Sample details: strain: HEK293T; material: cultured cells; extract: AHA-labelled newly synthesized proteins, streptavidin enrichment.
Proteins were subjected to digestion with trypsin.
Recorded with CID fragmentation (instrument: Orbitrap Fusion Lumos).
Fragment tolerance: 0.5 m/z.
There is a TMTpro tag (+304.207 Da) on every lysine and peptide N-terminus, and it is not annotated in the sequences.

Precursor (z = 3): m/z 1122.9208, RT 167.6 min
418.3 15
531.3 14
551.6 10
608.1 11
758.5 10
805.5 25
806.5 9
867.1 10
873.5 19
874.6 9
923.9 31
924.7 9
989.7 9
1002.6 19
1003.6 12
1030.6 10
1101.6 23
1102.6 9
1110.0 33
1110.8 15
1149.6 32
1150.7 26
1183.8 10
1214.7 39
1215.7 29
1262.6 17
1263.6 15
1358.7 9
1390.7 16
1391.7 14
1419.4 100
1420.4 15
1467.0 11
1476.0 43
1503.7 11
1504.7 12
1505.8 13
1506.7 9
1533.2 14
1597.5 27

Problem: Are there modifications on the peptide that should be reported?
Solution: No.

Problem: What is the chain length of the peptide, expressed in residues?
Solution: 28 residues long.

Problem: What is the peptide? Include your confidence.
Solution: GIQSDPQALGSFSGTLLQIFEDNLLNER (confident)

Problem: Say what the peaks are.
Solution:
y3 418.3
y4 531.3
b8++ 551.6
y6 758.5
b5 805.5
b5 isotope 806.5
b15-H2O++ 867.1
y7 873.5
b16-H2O++ 923.9
y8 or a7 1002.6
b7 1030.6
b8 1101.6
b8 isotope 1102.6
b19++ 1110.0
y9 1149.6
y9 isotope 1150.7
b9 1214.7
b9 isotope 1215.7
y10 1262.6
y10 isotope 1263.6
b11 1358.7
y11 1390.7
y11 isotope 1391.7
y12 1503.7
y12 isotope 1504.7
b12 1505.8
b12 isotope 1506.7